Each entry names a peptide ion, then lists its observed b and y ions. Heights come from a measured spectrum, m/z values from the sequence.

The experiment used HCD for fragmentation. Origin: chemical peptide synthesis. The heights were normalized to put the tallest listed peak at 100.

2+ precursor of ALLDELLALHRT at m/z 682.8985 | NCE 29
(120.066 1) y1
(185.128 73) b2
(276.167 28) y2
(298.213 15) b3
(355.719 2) y6++
(412.261 3) y7++
(413.226 61) y3
(476.782 10) y8++
(526.310 53) y4
(534.296 17) y9++
(542.282 36) b5
(590.838 65) y10++
(597.347 100) y5
(623.369 28) b11++
(647.380 14) y11++
(655.366 29) b6
(710.431 88) y6
(768.450 9) b7
(823.515 41) y7
(839.487 10) b8
(952.571 34) b9
(1067.584 68) y9
(1089.630 5) b10
(1180.668 35) y10

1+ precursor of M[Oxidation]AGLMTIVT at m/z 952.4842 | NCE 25
(219.080 15) b2
(219.134 3) y2
(276.101 19) b3
(389.185 72) b4
(433.266 1) y4
(520.226 69) b5
(564.306 7) y5
(621.273 74) b6
(677.390 1) y6
(734.358 100) b7
(833.426 81) b8

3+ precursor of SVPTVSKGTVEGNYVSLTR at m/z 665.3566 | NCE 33
(175.119 15) y1
(187.108 27) b2
(276.167 9) y2
(385.208 10) b4
(389.251 11) y3
(476.283 100) y4
(575.351 75) y5
(648.333 2) y12++
(712.381 22) y13++
(738.414 35) y6
(755.897 26) y14++
(803.410 15) b16++
(805.431 29) y15++
(852.457 18) y7
(855.955 35) y16++
(904.481 51) y17++
(909.479 49) y8
(910.475 18) b18++
(1038.521 36) y9
(1137.590 11) y10
(1238.638 6) y11
(1295.659 40) y12
(1423.754 3) y13
(1510.786 6) y14

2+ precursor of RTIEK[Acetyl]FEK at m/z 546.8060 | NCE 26
(147.113 55) y1
(276.155 23) y2
(335.698 28) b5++
(371.240 7) b3
(423.224 13) y3
(500.283 27) b4
(593.329 19) y4
(670.388 58) b5
(817.457 58) b6
(936.504 12) y7
(946.499 100) b7

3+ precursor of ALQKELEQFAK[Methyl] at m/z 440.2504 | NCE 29
(161.128 40) y1
(185.128 51) b2
(232.166 47) y2
(313.187 8) b3
(379.234 64) y3
(503.782 51) y8++
(507.293 82) y4
(567.811 28) y9++
(570.325 10) b5
(624.353 24) y10++
(636.335 97) y5
(683.409 8) b6
(749.419 60) y6
(878.462 100) y7
(1006.557 22) y8

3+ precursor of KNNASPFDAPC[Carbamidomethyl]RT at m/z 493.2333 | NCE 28
(120.066 2) y1
(258.132 4) b5++
(267.129 51) y4++
(276.167 2) y2
(302.647 9) y5++
(306.659 5) b6++
(357.188 3) b3
(360.161 30) y6++
(428.225 8) b4
(436.197 11) y3
(437.706 5) b8++
(473.225 5) b9++
(482.221 10) y8++
(515.257 50) b5
(533.250 100) y4
(604.287 28) y5
(612.310 3) b6
(719.314 42) y6
(759.378 5) b7
(866.383 6) y7
(874.405 23) b8
(945.442 6) b9
(963.435 2) y8

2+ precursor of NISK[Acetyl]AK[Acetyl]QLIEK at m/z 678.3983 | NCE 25
(147.113 13) y1
(228.134 44) b2
(276.155 20) y2
(315.166 5) b3
(389.239 12) y3
(485.272 3) b4
(502.324 9) y4
(521.319 7) y8++
(556.309 9) b5
(564.835 77) y9++
(621.377 11) y10++
(630.382 16) y5
(726.414 5) b6
(800.488 23) y6
(854.473 3) b7
(871.525 46) y7
(967.557 10) b8
(1041.630 18) y8
(1080.641 9) b9
(1128.662 100) y9
(1209.684 5) b10

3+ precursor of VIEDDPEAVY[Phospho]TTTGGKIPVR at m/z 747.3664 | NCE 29
(175.119 9) y1
(213.160 41) b2
(342.202 4) b3
(371.240 28) y3
(457.229 3) b4
(484.324 3) y4
(572.256 8) b5
(636.821 8) y11++
(686.355 12) y12++
(721.874 25) y13++
(726.462 11) y7
(786.395 8) y14++
(827.510 3) y8
(834.921 100) y15++
(892.435 20) y16++
(928.557 3) y9
(949.948 36) y17++
(1014.470 55) y18++
(1029.605 8) y10
(1071.012 8) y19++
(1272.635 21) y11

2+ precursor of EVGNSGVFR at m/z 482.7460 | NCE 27
(175.119 27) y1
(229.118 30) b2
(283.158 2) y5++
(286.140 2) b3
(322.187 70) y2
(340.180 4) y6++
(368.690 2) y7++
(418.225 5) y8++
(421.256 17) y3
(478.277 57) y4
(565.309 56) y5
(679.352 12) y6
(736.374 100) y7
(835.442 2) y8